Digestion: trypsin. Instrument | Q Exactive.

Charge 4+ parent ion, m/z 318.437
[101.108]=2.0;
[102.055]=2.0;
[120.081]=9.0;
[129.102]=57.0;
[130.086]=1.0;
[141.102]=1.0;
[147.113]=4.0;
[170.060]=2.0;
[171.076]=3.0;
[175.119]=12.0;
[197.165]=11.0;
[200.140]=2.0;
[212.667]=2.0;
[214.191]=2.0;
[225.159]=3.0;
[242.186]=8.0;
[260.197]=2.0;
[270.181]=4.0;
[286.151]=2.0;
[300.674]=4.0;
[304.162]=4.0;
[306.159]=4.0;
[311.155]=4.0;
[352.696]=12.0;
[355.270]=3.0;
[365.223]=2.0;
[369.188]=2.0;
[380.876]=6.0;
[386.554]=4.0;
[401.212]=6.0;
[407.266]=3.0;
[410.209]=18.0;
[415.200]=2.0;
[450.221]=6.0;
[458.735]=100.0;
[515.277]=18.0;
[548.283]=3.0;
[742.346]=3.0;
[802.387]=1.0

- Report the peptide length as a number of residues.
  Number of residues: 10.

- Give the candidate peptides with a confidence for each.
  IKIPDRFPER - 99%

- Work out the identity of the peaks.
  175.119 is y1, 304.162 is y2, 401.212 is y3, 548.283 is y4, 352.696 is y5++, 410.209 is y6++, 458.735 is y7++, 306.159 is y7+++, 515.277 is y8++, 386.554 is y9+++, 242.186 is b2, 355.270 is b3, 286.151 is y2-H2O, 802.387 is y6-NH3, 450.221 is y7-NH3++, 225.159 is b2-NH3, 214.191 is a2, 369.188 is internal PDR, 101.108 is K immonium, 102.055 is E immonium, 120.081 is F immonium

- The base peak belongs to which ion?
  mz=458.735; ion=y7++; description=the last 7 residues (PDRFPER), charge 2+

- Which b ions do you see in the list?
  b2 and b3.

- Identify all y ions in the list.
  y1, y2, y3, y4, y5, y6, y7, y8 and y9.

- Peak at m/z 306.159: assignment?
  m/z 306.159, ion y7+++, the last 7 residues (PDRFPER), charge 3+.